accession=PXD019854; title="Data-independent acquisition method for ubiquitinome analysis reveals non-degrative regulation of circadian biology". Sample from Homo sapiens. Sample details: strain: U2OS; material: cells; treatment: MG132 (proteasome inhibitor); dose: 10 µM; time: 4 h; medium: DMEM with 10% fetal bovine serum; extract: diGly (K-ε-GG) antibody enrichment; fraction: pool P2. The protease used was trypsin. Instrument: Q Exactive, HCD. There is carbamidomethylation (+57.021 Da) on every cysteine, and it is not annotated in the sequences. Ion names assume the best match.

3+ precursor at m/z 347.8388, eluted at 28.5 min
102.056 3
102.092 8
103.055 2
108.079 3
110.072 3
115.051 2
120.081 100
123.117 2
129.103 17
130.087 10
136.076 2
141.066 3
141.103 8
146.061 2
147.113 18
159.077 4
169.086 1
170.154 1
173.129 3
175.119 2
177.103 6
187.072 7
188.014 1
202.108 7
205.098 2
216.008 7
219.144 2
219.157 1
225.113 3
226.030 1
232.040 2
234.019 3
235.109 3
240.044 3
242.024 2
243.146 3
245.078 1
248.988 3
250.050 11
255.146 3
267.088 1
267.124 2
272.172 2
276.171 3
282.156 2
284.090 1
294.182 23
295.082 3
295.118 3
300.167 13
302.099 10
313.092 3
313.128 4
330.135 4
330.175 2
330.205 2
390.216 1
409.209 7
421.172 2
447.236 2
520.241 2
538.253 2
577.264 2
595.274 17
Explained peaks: 147.113: y1 +K | 294.182: y2 +F | 409.209: y3 +D | 538.253: y4 +E | 595.274: y5 +G | 267.124: y7^3+ +GF | 300.167: b2 +K(gg)G | 447.236: b3 +F | 129.103: y1-H2O | 130.087: y1-NH3 | 276.171: y2-H2O | 520.241: y4-H2O | 577.264: y5-H2O | 282.156: b2-H2O | 272.172: a2 | 159.077: internal GE-CO | 177.103: internal GF-CO | 187.072: internal GE | 205.098: internal GF | 245.078: internal ED | 284.090: internal GED-H2O | 302.099: internal GED | 102.056: imm(E) | 120.081: imm(F)
Possible peptides: {"K(gg)GFGEDFK": "99%"}
Formula: C47H68N12O15 | Precursor mass error: +1.8 ppm | Bond coverage: 7 of 7 | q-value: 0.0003 | Protein: Beta-hexosaminidase subunit alpha (HEXA, P06865) | Residues: 342-349 | Order taken from the database: none